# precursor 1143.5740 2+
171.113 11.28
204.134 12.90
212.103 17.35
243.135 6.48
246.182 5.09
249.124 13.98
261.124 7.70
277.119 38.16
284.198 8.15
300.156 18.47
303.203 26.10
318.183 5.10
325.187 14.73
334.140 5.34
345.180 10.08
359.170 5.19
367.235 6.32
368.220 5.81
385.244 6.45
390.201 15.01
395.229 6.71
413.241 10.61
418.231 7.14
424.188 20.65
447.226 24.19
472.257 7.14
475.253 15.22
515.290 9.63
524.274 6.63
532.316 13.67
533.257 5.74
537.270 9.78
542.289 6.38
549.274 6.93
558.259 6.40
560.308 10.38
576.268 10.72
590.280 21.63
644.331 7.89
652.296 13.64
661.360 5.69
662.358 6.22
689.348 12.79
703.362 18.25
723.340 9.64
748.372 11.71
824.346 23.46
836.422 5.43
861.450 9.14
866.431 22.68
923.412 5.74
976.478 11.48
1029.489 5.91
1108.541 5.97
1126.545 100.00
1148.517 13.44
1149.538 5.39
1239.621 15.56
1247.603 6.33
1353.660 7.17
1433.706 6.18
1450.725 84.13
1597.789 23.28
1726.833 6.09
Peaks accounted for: y1+ +K(+57.02) at 204.134; y2+ +V at 303.203; y3+ +D at 418.231; y4+ +G at 475.253; y5+ +D at 590.280; y6+ +I at 703.362; y7+ +Y at 866.431; y8+ +Y at 1029.489; y9+ +P at 1126.545; y10+ +L at 1239.621; y11+ +N at 1353.660; y12+ +P at 1450.725; y13+ +F at 1597.789; y14+ +E at 1726.833; b2+ +FE at 277.119; b3+ +L at 390.201; b4+ +G at 447.226; b5+ +L at 560.308; b6+ +E at 689.348; b7+ +F at 836.422; y9-H2O+ at 1108.541; y12-NH3+ at 1433.706; a2+ at 249.124; a5+ at 532.316; a6+ at 661.360; int. LG at 171.113; int. PN at 212.103; int. EL at 243.135; int. PY at 261.124; int. LGL at 284.198; int. ELG at 300.156; int. PNL at 325.187; int. FPN at 359.170; int. ELGL at 413.241; int. PYY at 424.188; int. FPNL at 472.257; int. LPYY at 537.270; int. PYYID at 652.296; int. PNLPYY at 748.372
Call: FELGLEFPNLPYYIDGDVK(+57.02) - 0.70 / something else - 0.30
Neutral mass: 2285.133 Da

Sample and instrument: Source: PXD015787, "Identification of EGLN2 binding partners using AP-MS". The biological source of the sample is Homo sapiens. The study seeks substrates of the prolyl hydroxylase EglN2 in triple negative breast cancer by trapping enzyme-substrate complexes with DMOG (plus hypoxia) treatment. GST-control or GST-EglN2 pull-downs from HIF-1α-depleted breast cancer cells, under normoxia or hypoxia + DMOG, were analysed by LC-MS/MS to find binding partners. Sample details: material: cell lysate GST pull-down; extract: GST affinity purification, tryptic peptides. Peptides were produced with trypsin as the protease. Spectra were recorded on Q Exactive using HCD fragmentation.